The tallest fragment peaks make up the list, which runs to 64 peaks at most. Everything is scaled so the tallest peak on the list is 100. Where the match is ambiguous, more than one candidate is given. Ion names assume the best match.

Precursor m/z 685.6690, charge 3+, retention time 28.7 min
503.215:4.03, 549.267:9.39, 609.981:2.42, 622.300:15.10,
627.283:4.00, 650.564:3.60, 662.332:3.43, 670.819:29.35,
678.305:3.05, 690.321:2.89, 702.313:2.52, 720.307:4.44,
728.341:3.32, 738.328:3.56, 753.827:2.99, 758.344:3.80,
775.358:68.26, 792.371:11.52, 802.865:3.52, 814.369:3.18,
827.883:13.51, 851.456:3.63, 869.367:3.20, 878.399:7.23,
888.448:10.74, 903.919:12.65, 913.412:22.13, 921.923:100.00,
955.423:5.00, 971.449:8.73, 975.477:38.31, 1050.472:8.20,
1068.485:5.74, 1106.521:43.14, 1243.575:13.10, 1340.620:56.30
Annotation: 921.923 y(17)++ | 775.358 y(7) | 1340.620 y(12) | 1106.521 y(10) | 975.477 y(9) | 670.819 y(12)++ | 913.412 y(17)-NH3++ | 622.300 y(11)++ | 827.883 y(15)++ | 1243.575 y(11) | 903.919 b(17)-NH3++ | 792.371 y(14)++ | 888.448 y(8) | 549.267 y(5) | 971.449 y(18)++ | 878.399 y(16)++ | 758.344 y(7)-NH3 | 678.305 y(6)
Top hit: IVSTAENPHMSIPETESGR, 0.99
Precursor error: +5.5 ppm; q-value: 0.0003; Order not fixed by the main ion series: E6-N7, T15-R19

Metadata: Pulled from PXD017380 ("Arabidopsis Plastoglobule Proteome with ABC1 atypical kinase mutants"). Organism of origin: Arabidopsis thaliana. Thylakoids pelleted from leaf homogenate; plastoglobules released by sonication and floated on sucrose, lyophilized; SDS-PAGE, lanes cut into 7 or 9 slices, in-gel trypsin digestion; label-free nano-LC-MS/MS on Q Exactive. Sample conditions: strain: Col-0; time: 2.5 weeks growth; medium: soil, 16 hour photoperiod. Digestion: trypsin. Measurements were performed with Q Exactive as the instrument.